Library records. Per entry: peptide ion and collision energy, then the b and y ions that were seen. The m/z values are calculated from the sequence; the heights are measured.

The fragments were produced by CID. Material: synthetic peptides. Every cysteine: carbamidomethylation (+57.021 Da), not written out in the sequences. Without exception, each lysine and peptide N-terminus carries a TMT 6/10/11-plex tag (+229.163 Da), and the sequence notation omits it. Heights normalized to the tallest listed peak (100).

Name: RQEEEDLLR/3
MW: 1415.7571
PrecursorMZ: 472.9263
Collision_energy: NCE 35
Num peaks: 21
175.119 14 y1
193.639 2 b1^2
257.669 2 b2^2
288.203 7 y2
322.190 24 b3^2
323.182 6 y5^2
386.271 14 b1
387.703 5 y6^2
401.287 42 y3
451.232 17 b5^2
452.225 4 y7^2
508.746 100 b6^2
516.314 15 y4
565.288 37 b7^2
621.830 38 b8^2
643.372 11 b3
645.357 16 y5
774.399 7 y6
903.442 1 y7
1016.485 1 b6
1129.569 2 b7

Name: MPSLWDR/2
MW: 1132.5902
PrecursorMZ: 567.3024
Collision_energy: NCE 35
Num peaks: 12
175.119 28 y1
290.146 2 y2
361.211 57 b1
458.263 2 b2
476.225 3 y3
545.295 8 b3
589.309 2 y4
658.380 34 b4
676.341 3 y5
773.394 100 y6
844.459 18 b5
959.486 85 b6

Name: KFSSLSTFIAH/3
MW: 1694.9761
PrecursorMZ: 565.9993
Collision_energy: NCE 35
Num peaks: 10
227.114 5 y2
411.268 1 b3^2
454.784 2 b4^2
511.326 3 b5^2
554.842 5 b6^2
587.428 1 b1
605.366 19 b7^2
678.900 67 b8^2
735.442 72 b9^2
770.961 100 b10^2

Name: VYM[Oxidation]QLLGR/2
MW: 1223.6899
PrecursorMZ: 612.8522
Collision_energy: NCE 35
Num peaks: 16
175.119 6 y1
229.658 4 y4^2
232.140 8 y2
329.239 100 b1
345.224 16 y3
448.737 1 y7^2
458.309 12 y4
492.302 37 b2
586.367 25 y5
639.337 15 b3
733.403 13 y6
767.396 44 b4
880.480 61 b5
896.466 69 y7
993.564 38 b6
1050.586 22 b7

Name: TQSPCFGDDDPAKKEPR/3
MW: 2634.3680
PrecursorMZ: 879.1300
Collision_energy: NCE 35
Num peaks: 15
272.172 4 y2
459.276 1 b2
546.308 2 b3
643.361 100 b4
699.927 8 y8^2
757.441 5 y9^2
758.472 5 y4
1045.541 3 y14^2
1089.057 1 y15^2
1122.509 5 b8
1182.609 5 b15^2
1231.135 1 b16^2
1237.536 6 b9
1283.820 2 y7
1352.563 23 b10

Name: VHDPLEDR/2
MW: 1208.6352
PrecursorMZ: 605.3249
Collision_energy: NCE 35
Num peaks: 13
175.119 3 y1
290.146 8 y2
329.239 5 b1
460.756 1 b6^2
466.298 3 b2
518.269 2 b7^2
581.324 97 b3
629.325 100 y5
744.352 2 y6
791.461 1 b5
881.411 6 y7
920.504 8 b6
1035.531 10 b7

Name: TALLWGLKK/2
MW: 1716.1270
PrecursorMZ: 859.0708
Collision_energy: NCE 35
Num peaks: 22
331.218 13 b1
376.276 28 y1
402.255 38 b2
452.323 5 y4^2
515.339 73 b3
545.363 12 y5^2
601.905 12 y6^2
628.423 75 b4
658.447 9 y7^2
671.437 19 b8^2
693.966 17 y8^2
733.534 36 y2
814.502 43 b5
846.618 12 y3
871.524 17 b6
903.639 100 y4
984.608 13 b7
1089.719 91 y5
1202.802 46 y6
1315.887 15 y7
1341.866 14 b8
1386.924 12 y8

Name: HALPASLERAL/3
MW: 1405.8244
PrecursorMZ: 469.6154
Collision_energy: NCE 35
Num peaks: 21
276.179 5 b3^2
301.187 1 y5^2
324.705 3 b4^2
344.703 1 y6^2
359.240 2 y3
360.224 8 b5^2
367.229 1 b1
403.740 6 b6^2
428.748 100 y8^2
438.266 5 b2
460.282 7 b7^2
488.283 6 y4
524.803 2 b8^2
551.350 47 b3
601.367 3 y5
602.854 2 b9^2
638.372 6 b10^2
688.399 6 y6
719.440 1 b5
759.436 2 y7
856.489 4 y8